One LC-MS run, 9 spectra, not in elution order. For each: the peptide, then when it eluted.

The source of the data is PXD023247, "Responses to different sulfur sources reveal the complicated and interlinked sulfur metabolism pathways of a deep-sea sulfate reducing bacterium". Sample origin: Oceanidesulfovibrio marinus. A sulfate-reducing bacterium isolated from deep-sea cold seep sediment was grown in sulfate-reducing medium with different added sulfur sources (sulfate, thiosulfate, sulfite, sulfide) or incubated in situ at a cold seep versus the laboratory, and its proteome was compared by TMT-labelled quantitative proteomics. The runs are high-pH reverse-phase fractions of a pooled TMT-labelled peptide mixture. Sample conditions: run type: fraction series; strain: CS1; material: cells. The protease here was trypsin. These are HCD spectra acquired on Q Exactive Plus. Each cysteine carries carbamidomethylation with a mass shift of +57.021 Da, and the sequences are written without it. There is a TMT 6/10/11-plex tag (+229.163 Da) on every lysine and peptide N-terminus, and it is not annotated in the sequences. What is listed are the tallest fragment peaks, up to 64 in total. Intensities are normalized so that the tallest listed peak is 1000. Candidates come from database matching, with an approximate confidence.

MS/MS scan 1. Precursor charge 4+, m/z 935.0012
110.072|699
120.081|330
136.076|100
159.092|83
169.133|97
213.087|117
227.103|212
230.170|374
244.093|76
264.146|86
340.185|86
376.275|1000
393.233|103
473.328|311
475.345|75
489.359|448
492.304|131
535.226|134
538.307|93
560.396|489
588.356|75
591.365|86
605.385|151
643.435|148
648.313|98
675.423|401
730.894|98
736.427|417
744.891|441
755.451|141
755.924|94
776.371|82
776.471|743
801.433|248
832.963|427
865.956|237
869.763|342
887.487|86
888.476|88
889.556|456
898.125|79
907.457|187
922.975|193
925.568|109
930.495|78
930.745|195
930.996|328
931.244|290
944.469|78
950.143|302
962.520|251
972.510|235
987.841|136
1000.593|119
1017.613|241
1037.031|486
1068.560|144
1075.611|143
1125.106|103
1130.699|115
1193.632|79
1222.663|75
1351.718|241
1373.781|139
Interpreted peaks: 376.275 = y1 +K, 489.359 = y2 +L, 560.396 = y3 +A, 675.423 = y4 +D, 776.471 = y5 +T, 889.556 = y6 +L, 1017.613 = y7 +Q, 1130.699 = y8 +I, 1373.781 = y11 +GGE, 755.924 = y12++ +H, 832.963 = y14++ +PG, 1068.560 = y18++, 1125.106 = y19++ +L, 1193.632 = y20++ +H, 393.233 = b1 +Y, 492.304 = b2 +V, 605.385 = b3 +L, 736.427 = b4 +M, 962.520 = b6 +PE, 1075.611 = b7 +I, 1222.663 = b8 +F, 1351.718 = b9 +E, 744.891 = b10++ +H, 801.433 = b11++ +L, 865.956 = b12++ +E, 922.975 = b13++ +N, 972.510 = b14++ +V, 1037.031 = b15++ +E, 869.763 = b21+++, 907.457 = b22+++ +I, 950.143 = b23+++ +Q, 987.841 = b24+++ +L, 1000.593 = y7-NH3, 888.476 = y15-H2O++, 930.495 = p-H2O++++, 930.745 = p-NH3++++, 227.103 = internal PE, 244.093 = internal EN, 340.185 = internal PEI, 535.226 = internal PGHGGE, 110.072 = imm H, 120.081 = imm F, 136.076 = imm Y, 230.170 = whole tag, 930.996 = p-NH3++++ 13C, 931.244 = p-NH3++++ 13C2
Likeliest peptide: YVLMPEIFEHLENVEPGHGGEIQLTDALK [0.99]
RT (min): 56.8

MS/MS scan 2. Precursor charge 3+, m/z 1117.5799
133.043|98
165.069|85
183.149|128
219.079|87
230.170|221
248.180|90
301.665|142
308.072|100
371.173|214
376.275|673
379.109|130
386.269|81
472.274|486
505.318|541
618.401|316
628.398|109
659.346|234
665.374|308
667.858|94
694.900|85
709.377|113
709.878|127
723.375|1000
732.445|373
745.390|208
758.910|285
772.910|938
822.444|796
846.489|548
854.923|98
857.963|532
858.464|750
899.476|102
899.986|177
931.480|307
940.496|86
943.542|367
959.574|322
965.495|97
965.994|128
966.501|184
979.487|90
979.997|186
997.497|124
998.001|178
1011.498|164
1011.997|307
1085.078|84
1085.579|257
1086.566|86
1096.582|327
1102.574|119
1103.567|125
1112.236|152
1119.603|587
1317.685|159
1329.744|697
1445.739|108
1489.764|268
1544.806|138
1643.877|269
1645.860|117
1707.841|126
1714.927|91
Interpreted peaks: 376.275 = y1 +K, 505.318 = y2 +E, 618.401 = y3 +L, 732.445 = y4 +N, 846.489 = y5 +N, 959.574 = y6 +L, 1119.603 = y7 +C, 1329.744 = y9 +PI, 665.374 = y9++, 1489.764 = y10 +C, 745.390 = y10++, 1707.841 = y12 +AM[Oxidation], 386.269 = b1 +R, 628.398 = b3 +LE, 943.542 = b6 +SLD, 472.274 = b6++, 1317.685 = b10, 659.346 = b10++, 1445.739 = b11 +Q, 723.375 = b11++, 1544.806 = b12 +V, 772.910 = b12++, 1643.877 = b13 +V, 822.444 = b13++, 1714.927 = b14 +A, 857.963 = b14++, 931.480 = b15++ +M[Oxidation], 1011.498 = b16++ +C, 1102.574 = y7-NH3, 219.079 = internal AM[Oxidation], 308.072 = internal M[Oxidation]C, 371.173 = internal CPI, 379.109 = internal AM[Oxidation]C, 133.043 = imm C(cam), 230.170 = whole tag, 858.464 = b14++ 13C, 1011.997 = b16++ 13C
Likeliest peptide: RLESLDSTGEQVVAM[Oxidation]CPICLNNLEK [0.99]
RT (min): 43.9

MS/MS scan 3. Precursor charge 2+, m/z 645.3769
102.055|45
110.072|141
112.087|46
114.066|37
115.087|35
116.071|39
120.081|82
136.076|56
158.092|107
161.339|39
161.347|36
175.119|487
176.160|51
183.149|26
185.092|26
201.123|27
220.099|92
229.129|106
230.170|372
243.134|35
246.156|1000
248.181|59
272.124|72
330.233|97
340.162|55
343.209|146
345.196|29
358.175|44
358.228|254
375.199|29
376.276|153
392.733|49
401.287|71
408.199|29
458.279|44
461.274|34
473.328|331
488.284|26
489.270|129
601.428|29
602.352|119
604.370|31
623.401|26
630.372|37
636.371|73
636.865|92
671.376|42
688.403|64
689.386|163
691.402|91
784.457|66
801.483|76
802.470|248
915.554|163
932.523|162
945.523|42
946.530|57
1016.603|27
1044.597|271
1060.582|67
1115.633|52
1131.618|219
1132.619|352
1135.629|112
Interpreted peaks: 175.119 = y1 +R, 246.156 = y2 +A, 375.199 = y3 +E, 488.284 = y4 +L, 688.403 = y6 +SL, 801.483 = y7 +L, 932.523 = y8 +M, 358.228 = b1 +Q, 489.270 = b2 +M, 602.352 = b3 +L, 689.386 = b4 +S, 802.470 = b5 +L, 915.554 = b6 +L, 1044.597 = b7 +E, 1115.633 = b8 +A, 158.092 = y1-NH3, 229.129 = y2-NH3, 358.175 = y3-NH3, 392.733 = y7-NH3++, 671.376 = b4-H2O, 784.457 = b5-H2O, 330.233 = a1, 461.274 = a2, 1016.603 = a7, 636.371 = p-H2O++, 636.865 = p-NH3++, 201.123 = internal LS, 243.134 = internal LE, 102.055 = imm E, 112.087 = imm R-NH3, 230.170 = whole tag
Likeliest peptide: QMLSLLEAR [0.99]
RT (min): 44.8

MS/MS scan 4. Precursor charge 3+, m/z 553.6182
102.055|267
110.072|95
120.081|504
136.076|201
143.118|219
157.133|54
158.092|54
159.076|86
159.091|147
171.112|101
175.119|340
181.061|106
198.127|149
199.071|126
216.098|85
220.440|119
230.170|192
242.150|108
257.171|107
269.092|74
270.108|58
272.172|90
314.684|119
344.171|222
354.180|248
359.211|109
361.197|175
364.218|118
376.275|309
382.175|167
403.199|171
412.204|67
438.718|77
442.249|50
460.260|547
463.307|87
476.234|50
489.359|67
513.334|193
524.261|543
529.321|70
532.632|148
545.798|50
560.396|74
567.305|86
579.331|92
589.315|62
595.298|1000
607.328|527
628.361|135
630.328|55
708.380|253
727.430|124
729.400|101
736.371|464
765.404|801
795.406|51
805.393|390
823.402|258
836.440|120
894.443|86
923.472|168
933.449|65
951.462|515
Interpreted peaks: 175.119 = y1 +R, 361.197 = y2 +W, 524.261 = y3 +Y, 595.298 = y4 +A, 708.380 = y5 +L, 765.404 = y6 +G, 836.440 = y7 +A, 923.472 = y8 +S, 359.211 = b1 +E, 460.260 = b2 +T, 607.328 = b3 +F, 736.371 = b4 +E, 823.402 = b5 +S, 894.443 = b6 +A, 951.462 = b7 +G, 158.092 = y1-NH3, 344.171 = y2-NH3, 442.249 = b2-H2O, 589.315 = b3-H2O, 805.393 = b5-H2O, 933.449 = b7-H2O, 579.331 = a3, 795.406 = a5, 143.118 = internal GL-CO, 159.076 = internal SA, 171.112 = internal GL, 216.098 = internal SAG, 242.150 = internal AGL, 102.055 = imm E, 120.081 = imm F, 136.076 = imm Y, 159.091 = imm W, 230.170 = whole tag
Likeliest peptide: ETFESAGLAYWR [0.99]
RT (min): 42.5

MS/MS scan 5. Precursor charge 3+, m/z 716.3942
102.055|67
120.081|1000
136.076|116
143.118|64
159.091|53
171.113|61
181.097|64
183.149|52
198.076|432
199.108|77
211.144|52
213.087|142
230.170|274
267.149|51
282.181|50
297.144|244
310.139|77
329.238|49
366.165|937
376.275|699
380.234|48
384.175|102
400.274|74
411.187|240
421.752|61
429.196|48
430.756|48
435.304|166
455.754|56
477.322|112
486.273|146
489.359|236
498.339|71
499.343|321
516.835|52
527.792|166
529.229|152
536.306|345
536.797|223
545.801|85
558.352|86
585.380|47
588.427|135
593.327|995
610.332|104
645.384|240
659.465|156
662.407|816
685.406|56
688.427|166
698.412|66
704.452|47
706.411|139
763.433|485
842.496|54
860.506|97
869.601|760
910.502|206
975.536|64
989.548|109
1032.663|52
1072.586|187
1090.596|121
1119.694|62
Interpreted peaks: 376.275 = y1 +K, 536.306 = y2 +C, 593.327 = y3 +G, 706.411 = y4 +L, 763.433 = y5 +G, 910.502 = y6 +F, 455.754 = y6++, 400.274 = b2 +GL, 499.343 = b3 +V, 662.407 = b4 +Y, 860.506 = b6 +PT, 989.548 = b7 +E, 1090.596 = b8 +T, 842.496 = b6-H2O, 1072.586 = b8-H2O, 143.118 = internal GL-CO, 171.113 = internal GL, 181.097 = internal PT-H2O, 199.108 = internal PT, 429.196 = internal PTET, 102.055 = imm E, 120.081 = imm F, 136.076 = imm Y, 230.170 = whole tag
Likeliest peptide: GLVYPTETFFGLGCK [0.99]
RT (min): 55.7

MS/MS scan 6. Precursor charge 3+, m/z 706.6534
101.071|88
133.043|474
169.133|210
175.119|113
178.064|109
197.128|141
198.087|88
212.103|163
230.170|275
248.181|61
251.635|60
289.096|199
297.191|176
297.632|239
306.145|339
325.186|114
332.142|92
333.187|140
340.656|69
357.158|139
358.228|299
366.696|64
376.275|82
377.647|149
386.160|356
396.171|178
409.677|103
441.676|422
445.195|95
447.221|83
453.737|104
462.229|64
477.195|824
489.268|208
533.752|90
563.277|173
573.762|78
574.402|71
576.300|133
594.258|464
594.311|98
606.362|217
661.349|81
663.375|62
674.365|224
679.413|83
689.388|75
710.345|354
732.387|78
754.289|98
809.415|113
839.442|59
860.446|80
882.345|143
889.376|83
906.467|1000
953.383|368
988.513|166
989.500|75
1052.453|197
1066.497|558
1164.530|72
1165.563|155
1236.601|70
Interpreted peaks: 175.119 = y1 +R, 333.187 = y3 +TG, 462.229 = y4 +E, 563.277 = y5 +T, 710.345 = y6 +F, 809.415 = y7 +V, 906.467 = y8 +P, 453.737 = y8++, 1066.497 = y9 +C, 533.752 = y9++, 1165.563 = y10 +V, 1236.601 = y11 +A, 447.221 = b2 +CG, 594.258 = b3 +M[Oxidation], 754.289 = b4 +C, 882.345 = b5 +Q, 953.383 = b6 +A, 1052.453 = b7 +V, 332.142 = internal TET, 357.158 = internal VCP, 101.071 = imm Q, 133.043 = imm C(cam), 230.170 = whole tag
Likeliest peptide: CGM[Oxidation]CQAVCPVFTETGR [0.99]
RT (min): 28.2

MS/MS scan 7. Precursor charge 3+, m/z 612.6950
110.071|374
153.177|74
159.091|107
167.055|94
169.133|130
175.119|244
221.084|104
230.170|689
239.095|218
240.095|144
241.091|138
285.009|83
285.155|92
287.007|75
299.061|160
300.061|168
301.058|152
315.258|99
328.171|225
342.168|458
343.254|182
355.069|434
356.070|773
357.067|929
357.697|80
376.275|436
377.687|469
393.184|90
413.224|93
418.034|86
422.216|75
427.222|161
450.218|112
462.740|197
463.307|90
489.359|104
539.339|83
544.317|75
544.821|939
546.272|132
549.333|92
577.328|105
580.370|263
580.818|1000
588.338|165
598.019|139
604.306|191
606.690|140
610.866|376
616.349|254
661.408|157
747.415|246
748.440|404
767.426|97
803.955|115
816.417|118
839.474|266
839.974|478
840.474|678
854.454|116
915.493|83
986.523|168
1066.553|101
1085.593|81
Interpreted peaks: 376.275 = y1 +K, 463.307 = y2 +S, 661.408 = y4 +PT, 748.440 = y5 +S, 610.866 = y7++ +KD, 747.415 = y10++ +TGD, 343.254 = b1 +I, 616.349 = b4 +TGD, 544.821 = b6++ +KD, 588.338 = b7++ +S, 315.258 = a1, 606.690 = p-H2O+++, 230.170 = whole tag
Likeliest peptide: ITGDKDSPTSK [0.99]
Probable co-eluting peptide: SNDHAVAVVDQEGIR, charge 3, m/z 613.66; its peaks: 175.119 = y1, 546.272 = b3, 816.417 = y7, 915.493 = y8, 986.523 = y9, 1085.593 = y10
RT (min): 19.8

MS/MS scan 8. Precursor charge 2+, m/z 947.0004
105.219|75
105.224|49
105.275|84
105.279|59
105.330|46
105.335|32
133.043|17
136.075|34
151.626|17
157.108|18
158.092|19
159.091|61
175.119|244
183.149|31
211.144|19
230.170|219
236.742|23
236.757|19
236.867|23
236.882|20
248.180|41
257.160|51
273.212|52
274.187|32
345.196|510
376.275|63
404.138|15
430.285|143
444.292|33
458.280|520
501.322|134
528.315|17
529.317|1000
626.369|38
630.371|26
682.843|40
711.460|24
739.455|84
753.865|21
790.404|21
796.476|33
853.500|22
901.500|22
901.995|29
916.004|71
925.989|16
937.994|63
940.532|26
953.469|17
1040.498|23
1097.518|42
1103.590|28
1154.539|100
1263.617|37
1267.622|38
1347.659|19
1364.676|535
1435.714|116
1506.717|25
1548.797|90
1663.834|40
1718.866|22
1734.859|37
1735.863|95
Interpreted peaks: 175.119 = y1 +R, 274.187 = y2 +V, 444.292 = y4 +GI, 630.371 = y5 +W, 790.404 = y6 +C, 953.469 = y7 +Y, 1040.498 = y8 +S, 1097.518 = y9 +G, 1154.539 = y10 +G, 1267.622 = y11 +L, 1364.676 = y12 +P, 682.843 = y12++, 1435.714 = y13 +A, 1548.797 = y14 +L, 345.196 = b1 +D, 458.280 = b2 +L, 529.317 = b3 +A, 626.369 = b4 +P, 739.455 = b5 +L, 796.476 = b6 +G, 853.500 = b7 +G, 940.532 = b8 +S, 1103.590 = b9 +Y, 1263.617 = b10 +C, 1506.717 = b12 +WG, 1718.866 = b14 +IV, 157.108 = y1-H2O, 158.092 = y1-NH3, 257.160 = y2-NH3, 1347.659 = y12-NH3, 430.285 = a2, 501.322 = a3, 711.460 = a5, 937.994 = p-H2O++, 183.149 = internal PL-CO, 211.144 = internal PL, 404.138 = internal CWG, 133.043 = imm C(cam), 136.075 = imm Y, 159.091 = imm W, 230.170 = whole tag
Likeliest peptide: DLAPLGGSYCWGIVR [0.99]
RT (min): 49.7

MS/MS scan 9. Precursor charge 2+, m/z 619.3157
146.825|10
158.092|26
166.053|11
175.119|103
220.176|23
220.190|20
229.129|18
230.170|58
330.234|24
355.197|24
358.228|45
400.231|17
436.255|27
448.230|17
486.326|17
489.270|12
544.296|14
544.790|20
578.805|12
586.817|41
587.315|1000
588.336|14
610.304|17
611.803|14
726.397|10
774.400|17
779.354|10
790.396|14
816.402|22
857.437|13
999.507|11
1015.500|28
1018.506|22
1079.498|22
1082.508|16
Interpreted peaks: 175.119 = y1 +R, 358.228 = b1 +Q, 489.270 = b2 +M, 588.336 = b3 +V, 774.400 = b5 +GE, 158.092 = y1-NH3, 229.129 = y2-NH3, 400.231 = y4-CH4SO, 816.402 = y8-CH4SO, 857.437 = b6-CH4SO, 999.507 = b8-CH4SO, 330.234 = a1, 587.315 = p-CH4SO++, 610.304 = p-H2O++, 230.170 = whole tag
Likeliest peptide: QMVGEM[Oxidation]AAR [0.95]
RT (min): 14.3